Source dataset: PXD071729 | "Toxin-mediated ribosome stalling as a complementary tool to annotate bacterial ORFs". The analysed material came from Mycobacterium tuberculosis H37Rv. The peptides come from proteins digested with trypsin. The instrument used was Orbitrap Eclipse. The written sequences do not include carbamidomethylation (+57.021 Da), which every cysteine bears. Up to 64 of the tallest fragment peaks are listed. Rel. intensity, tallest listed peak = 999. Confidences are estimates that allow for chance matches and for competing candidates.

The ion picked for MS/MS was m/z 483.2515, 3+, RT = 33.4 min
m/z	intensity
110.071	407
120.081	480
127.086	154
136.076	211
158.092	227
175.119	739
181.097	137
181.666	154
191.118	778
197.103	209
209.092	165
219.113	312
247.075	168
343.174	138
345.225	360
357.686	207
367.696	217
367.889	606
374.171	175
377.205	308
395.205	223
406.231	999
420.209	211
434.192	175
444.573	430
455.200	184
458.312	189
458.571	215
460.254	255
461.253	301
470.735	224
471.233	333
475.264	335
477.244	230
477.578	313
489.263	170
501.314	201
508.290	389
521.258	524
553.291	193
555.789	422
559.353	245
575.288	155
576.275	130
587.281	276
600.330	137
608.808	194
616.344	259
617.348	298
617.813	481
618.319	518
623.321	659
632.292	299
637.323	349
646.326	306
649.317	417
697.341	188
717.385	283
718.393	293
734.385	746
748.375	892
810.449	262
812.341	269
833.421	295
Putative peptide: GREQSRPELGYR - 0.99
Mods: none | Formula: C60H98N22O20 | Monoisotopic mass: 1446.7328 Da | Precursor error: -0.1 ppm | Bond coverage: 8 of 11 | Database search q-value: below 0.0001 | From protein: Translation initiation factor IF-3 (infC, P9WKJ9) | Protein's organism: Mycobacterium tuberculosis | Observed mass: 1446.733 Da
Peak identities:
- 175.119: y1
- 395.205: y3
- 508.290: y4
- 734.385: y6
- 367.696: y6++
- 489.263: y8++
- 553.291: y9++
- 617.813: y10++
- 343.174: b3
- 471.233: b4
- 357.686: b6++
- 470.735: b8++
- 555.789: b10++
- 158.092: y1-NH3
- 608.808: y10-H2O++
- 197.103: b2-NH3
- 697.341: b6-NH3
- 477.244: prec-H2O+++
- 477.578: prec-NH3+++
- 136.076: immonium Y
- 618.319: y10++ iso1